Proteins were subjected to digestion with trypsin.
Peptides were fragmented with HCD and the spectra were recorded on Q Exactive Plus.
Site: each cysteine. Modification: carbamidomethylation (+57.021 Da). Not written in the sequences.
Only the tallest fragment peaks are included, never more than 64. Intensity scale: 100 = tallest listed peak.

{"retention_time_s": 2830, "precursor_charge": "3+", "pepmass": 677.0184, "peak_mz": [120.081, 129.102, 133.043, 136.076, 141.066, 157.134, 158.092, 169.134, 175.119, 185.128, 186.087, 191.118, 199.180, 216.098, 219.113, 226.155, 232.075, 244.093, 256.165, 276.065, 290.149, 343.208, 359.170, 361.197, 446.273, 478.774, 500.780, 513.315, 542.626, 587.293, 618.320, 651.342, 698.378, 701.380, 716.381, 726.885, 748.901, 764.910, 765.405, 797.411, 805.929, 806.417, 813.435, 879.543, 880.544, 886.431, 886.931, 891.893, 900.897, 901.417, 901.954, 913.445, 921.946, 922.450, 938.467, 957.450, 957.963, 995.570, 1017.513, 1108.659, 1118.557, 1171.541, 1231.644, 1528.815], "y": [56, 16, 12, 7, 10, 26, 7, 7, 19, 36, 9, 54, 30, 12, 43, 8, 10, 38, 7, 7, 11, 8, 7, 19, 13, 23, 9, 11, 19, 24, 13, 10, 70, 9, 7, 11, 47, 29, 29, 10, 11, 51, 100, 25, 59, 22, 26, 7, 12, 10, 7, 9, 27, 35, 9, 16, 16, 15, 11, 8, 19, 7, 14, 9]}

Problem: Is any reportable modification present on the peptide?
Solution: No, none.

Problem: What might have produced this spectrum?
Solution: AFANPPSILTSTNKPEWR [0.99]

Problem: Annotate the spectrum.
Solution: 120.081 imm F; 158.092 y1-NH3; 175.119 y1; 191.118 a2; 219.113 b2; 290.149 b3; 361.197 y2; 587.293 y4; 716.381 y12++; 764.910 y13++; 765.405 y13++ iso1; 813.435 y14++; 913.445 y7-NH3; 1017.513 y8; 1118.557 y9; 1231.644 y10; 1528.815 y13

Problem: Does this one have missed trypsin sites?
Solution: Zero missed sites.

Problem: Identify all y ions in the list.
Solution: y1, y2, y4, y8, y9, y10, y12, y13 and y14.

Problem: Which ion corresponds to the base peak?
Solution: The peak at m/z 813.435 is assigned to y14++, which represents the last 14 residues (PPSILTSTNKPEWR), charge 2+.

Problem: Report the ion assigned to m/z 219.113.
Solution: The m/z 219.113 peak is b2, meaning the first 2 residues (AF), charge 1+.